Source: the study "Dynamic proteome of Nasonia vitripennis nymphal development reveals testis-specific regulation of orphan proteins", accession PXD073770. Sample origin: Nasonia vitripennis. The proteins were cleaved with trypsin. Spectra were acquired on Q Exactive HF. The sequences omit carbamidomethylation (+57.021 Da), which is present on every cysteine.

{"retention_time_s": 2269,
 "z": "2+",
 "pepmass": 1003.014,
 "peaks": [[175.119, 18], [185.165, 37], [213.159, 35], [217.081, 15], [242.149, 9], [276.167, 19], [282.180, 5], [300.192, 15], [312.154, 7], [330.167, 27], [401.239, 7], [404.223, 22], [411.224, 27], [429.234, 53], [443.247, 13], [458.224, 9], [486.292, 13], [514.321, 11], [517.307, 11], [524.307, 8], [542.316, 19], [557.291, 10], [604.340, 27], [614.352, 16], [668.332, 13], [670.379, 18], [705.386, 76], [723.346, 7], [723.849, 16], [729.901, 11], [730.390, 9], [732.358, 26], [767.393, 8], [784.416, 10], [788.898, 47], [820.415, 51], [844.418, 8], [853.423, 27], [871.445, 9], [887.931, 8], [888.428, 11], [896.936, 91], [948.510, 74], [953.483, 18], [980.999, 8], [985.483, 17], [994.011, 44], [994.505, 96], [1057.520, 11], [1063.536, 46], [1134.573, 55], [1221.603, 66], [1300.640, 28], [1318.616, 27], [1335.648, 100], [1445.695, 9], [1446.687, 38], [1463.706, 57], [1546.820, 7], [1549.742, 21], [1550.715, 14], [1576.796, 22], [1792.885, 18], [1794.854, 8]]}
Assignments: 175.119: y1+ +R, 276.167: y2+ +T, 404.223: y3+ +Q, 517.307: y4+ +L, 604.340: y5+ +S, 705.386: y6+ +T, 820.415: y7+ +D, 948.510: y8+ +K, 1063.536: y9+ +D, 1134.573: y10+ +A, 1221.603: y11+ +S, 1335.648: y12+ +N, 668.332: y12++, 1463.706: y13+ +Q, 732.358: y13++, 1576.796: y14+ +L, 788.898: y14++, 853.423: y15++ +E, 1792.885: y16+ +S, 896.936: y16++, 953.483: y17++ +I, 213.159: b2+ +VI, 300.192: b3+ +S, 429.234: b4+ +E, 542.316: b5+ +L, 670.379: b6+ +Q, 784.416: b7+ +N, 871.445: b8+ +S, 1057.520: b10+ +AD, 1300.640: b12+ +KD, 1318.616: y12-NH3+, 1445.695: y13-H2O+, 1446.687: y13-NH3+, 723.346: y13-H2O++, 723.849: y13-NH3++, 844.418: y15-H2O++, 887.931: y16-H2O++, 888.428: y16-NH3++, 282.180: b3-H2O+, 411.224: b4-H2O+, 524.307: b5-H2O+, 767.393: b7-NH3+, 185.165: a2+, 401.239: a4+, 514.321: a5+, 994.011: parent-H2O++, 994.505: parent-NH3++, 217.081: internal SE, 242.149: internal LQ, 312.154: internal ISE-H2O, 330.167: internal ISE, 443.247: internal ISEL, 458.224: internal SELQ
Best match: VISELQNSADKDTSLQTR - 0.99
Calculated mass: 2004.0124 Da
Matched intensity: 92%
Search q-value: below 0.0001
Protein: Bifunctional purine biosynthesis protein ATIC (100116524, A0A7M7IVY6)
Order taken from the database: none